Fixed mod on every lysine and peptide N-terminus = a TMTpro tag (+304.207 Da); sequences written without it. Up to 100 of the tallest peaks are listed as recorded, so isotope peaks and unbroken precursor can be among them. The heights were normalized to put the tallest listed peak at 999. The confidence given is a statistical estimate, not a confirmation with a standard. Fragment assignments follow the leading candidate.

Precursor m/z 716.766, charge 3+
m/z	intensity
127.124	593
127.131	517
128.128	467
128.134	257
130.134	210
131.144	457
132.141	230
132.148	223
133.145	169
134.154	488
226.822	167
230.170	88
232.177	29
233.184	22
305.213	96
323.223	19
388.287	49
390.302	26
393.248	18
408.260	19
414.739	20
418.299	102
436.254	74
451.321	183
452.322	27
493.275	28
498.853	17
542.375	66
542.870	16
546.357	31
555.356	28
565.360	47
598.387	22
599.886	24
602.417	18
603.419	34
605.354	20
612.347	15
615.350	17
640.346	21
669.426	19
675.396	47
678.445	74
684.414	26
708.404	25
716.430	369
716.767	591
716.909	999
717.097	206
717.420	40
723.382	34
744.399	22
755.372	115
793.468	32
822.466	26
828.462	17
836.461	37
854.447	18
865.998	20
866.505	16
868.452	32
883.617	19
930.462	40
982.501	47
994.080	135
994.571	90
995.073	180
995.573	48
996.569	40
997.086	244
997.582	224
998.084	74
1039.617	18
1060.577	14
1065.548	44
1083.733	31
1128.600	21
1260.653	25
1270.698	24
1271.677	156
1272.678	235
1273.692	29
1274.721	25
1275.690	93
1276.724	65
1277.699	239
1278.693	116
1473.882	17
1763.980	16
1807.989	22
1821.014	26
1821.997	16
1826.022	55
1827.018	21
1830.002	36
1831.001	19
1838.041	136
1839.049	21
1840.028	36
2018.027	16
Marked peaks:
451.321,y1 +K
883.617,y2 +K
498.853,y3^2+ +L
1083.733,y4 +S
542.375,y4^2+
599.886,y5^2+ +D
1473.882,y7 +FQ
865.998,y9^2+ +QE
418.299,b1 +L
546.357,b2 +Q
675.396,b3 +E
822.466,b4 +F
1065.548,b6 +QD
793.468,y8-NH3^2+
390.302,a1
716.767,parent^3+
305.213,cleaved tag
127.124,tag reporter
127.131,tag reporter
128.128,tag reporter
128.134,tag reporter
130.134,tag reporter
131.144,tag reporter
132.141,tag reporter
132.148,tag reporter
133.145,tag reporter
134.154,tag reporter
452.322,y1 isotope
717.097,parent^3+ isotope
866.505,y9^2+ isotope
Sequence: LQEFQDSLKK, probability 99%
Molecular formula: C79[13C]21H165N17[15N]6O27
Bonds covered: 9 of 9
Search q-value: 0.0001
Precursor neutral mass: 2147.276 Da
Residues whose order the peaks leave open: none
Probably co-isolated: MGFDLNK (2+), giving b2 493.275, y2 565.360, b3 640.346, y3 678.445, b4 755.372, b5 868.452, b6 982.501

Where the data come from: The peptides come from proteins digested with trypsin. What were the spectra measured on? Orbitrap Fusion Lumos.